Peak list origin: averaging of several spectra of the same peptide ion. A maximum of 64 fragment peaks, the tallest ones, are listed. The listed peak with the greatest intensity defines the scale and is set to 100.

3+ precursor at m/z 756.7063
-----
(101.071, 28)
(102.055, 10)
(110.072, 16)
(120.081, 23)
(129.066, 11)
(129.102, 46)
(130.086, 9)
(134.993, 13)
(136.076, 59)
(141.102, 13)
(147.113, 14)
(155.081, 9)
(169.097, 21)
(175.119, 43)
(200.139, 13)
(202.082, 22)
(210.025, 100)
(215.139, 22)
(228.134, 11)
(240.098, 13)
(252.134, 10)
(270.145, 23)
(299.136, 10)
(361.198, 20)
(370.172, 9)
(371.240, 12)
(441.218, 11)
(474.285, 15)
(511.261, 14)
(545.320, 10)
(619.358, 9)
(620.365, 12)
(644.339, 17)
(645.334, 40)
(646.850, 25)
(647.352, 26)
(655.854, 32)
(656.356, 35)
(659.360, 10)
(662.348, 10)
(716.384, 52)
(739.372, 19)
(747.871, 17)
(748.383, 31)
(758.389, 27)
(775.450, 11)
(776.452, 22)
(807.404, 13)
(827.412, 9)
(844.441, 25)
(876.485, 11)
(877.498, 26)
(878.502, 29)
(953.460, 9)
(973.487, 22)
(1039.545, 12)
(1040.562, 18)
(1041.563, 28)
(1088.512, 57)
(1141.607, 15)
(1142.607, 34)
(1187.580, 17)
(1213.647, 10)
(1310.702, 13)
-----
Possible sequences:
1. ELKQYYQQVDEQGNALWR: 99%
Modified residues: none
Chemical formula: C101H150N28O32
Theoretical neutral mass: 2267.0971 Da
Cleavages seen: 11 of 17
Order taken from the database: E1-Y5, Y6-Q8
Fragment ions: {"175.119": "y1", "361.198": "y2", "474.285": "y3", "545.320": "y4", "659.360": "y5", "716.384": "y6", "844.441": "y7", "973.487": "y8", "1088.512": "y9", "1187.580": "y10", "662.348": "b5", "827.412": "y7-NH3", "644.339": "b5-H2O", "807.404": "b6-H2O", "102.055": "a1", "215.139": "a2", "101.071": "Imm-Q", "136.076": "Imm-Y"}

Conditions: The sample material stems from Escherichia coli. Fragmented by HCD.